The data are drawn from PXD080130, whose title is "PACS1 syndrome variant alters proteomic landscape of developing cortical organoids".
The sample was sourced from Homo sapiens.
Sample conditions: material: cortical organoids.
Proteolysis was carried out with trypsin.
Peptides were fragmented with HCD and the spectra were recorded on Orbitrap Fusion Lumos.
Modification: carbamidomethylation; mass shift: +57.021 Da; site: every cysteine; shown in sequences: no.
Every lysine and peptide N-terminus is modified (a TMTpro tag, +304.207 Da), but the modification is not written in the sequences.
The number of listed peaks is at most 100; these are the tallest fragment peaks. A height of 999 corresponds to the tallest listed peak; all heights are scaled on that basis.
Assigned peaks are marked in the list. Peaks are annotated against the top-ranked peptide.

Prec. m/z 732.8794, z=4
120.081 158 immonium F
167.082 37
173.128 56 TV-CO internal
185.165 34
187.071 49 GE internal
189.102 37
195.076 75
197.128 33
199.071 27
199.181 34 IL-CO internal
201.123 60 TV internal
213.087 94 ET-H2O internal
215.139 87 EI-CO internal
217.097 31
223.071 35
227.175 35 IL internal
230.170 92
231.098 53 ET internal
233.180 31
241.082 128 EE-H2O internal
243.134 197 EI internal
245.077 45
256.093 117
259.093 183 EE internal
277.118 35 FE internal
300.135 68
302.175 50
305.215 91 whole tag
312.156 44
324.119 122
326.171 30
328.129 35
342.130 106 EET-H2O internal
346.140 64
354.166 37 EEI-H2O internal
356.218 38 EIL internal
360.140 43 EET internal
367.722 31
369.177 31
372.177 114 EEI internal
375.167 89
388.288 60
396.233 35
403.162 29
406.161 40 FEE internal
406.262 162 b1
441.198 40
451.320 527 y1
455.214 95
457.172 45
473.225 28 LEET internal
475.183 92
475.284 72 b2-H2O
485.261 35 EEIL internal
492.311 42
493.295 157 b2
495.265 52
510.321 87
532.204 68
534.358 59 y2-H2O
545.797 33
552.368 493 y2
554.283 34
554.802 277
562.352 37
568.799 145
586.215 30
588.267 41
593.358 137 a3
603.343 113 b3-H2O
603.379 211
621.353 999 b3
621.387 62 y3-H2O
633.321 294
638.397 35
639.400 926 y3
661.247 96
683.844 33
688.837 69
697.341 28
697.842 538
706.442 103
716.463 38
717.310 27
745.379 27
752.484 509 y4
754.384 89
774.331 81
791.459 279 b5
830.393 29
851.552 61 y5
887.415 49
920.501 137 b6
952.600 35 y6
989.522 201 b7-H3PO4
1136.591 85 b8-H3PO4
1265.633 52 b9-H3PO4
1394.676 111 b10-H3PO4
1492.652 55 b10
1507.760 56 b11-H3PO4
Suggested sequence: TSQIGES(+79.97)FEEILEETVISTK
Reliability: 99%
Modified residues: phosphorylation on S7 | Mass error: -1.0 ppm | Share of listed intensity explained: 63% | Protein match: Alpha-internexin (INA, Q16352) | Residues: 463-482 | Neutral mass: 2927.488 Da